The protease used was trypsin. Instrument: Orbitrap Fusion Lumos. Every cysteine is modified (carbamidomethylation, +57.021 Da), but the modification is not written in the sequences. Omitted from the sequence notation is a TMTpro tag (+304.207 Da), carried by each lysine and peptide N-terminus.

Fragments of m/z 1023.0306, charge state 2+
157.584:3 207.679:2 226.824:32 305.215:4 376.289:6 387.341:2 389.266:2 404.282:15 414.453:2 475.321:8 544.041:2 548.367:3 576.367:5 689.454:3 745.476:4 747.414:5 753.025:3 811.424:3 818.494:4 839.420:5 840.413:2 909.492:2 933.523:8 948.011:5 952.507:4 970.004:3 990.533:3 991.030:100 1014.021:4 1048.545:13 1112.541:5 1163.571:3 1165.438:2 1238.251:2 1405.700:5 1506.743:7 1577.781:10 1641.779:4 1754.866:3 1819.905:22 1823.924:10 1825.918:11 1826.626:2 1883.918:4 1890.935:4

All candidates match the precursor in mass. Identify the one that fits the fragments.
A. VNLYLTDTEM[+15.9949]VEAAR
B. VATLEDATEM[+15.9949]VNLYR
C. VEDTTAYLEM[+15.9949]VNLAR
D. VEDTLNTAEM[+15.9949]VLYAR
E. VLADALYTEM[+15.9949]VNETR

(B)

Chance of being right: 99%
What each peak is: 1112.541 y9, 1641.779 y14, 404.282 b1 +V, 475.321 b2 +A, 576.367 b3 +T, 689.454 b4 +L, 818.494 b5 +E, 933.523 b6 +D, 747.414 y6-CH4SO, 1048.545 y9-CH4SO, 1163.571 y10-CH4SO, 1405.700 y12-CH4SO, 1506.743 y13-CH4SO, 1577.781 b12-NH3, 376.289 a1, 548.367 a3, 991.030 precursor-CH4SO^2+, 1014.021 precursor-H2O^2+, 305.215 whole tag